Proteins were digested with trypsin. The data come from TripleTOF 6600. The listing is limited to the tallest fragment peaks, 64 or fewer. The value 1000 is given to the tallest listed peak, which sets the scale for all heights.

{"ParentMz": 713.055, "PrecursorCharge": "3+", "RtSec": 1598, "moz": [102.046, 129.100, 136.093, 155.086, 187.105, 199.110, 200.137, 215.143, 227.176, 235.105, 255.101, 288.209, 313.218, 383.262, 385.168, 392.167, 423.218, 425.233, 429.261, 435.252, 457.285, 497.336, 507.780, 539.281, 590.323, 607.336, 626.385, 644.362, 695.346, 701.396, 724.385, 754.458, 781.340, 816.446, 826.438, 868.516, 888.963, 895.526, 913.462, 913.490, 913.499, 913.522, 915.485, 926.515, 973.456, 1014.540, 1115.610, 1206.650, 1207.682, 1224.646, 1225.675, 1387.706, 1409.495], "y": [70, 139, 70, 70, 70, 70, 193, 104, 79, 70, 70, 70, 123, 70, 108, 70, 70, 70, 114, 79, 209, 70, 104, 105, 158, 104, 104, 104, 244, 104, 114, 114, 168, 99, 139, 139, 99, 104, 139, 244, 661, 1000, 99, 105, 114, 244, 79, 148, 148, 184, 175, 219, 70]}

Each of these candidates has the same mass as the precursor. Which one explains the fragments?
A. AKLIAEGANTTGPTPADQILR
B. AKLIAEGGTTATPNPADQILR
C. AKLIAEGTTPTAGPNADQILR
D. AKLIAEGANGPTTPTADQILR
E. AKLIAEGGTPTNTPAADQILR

D, peptide AKLIAEGANGPTTPTADQILR. In terms of matched b and y ions, the counts are 8 for A, 6 for B, 6 for C, 12 for D and 5 for E.

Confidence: 99%
Assigned peaks: 136.093 (y_2-NH3^2), 200.137 (b_2), 313.218 (b_3), 385.168 (internal PTAD), 497.336 (b_5), 507.780 (y_9^2), 626.385 (b_6), 644.362 (y_5), 754.458 (b_8), 816.446 (y_7), 913.499 (y_8), 1014.540 (y_9), 1115.610 (y_10), 1206.650 (b_13-H2O), 1224.646 (b_13)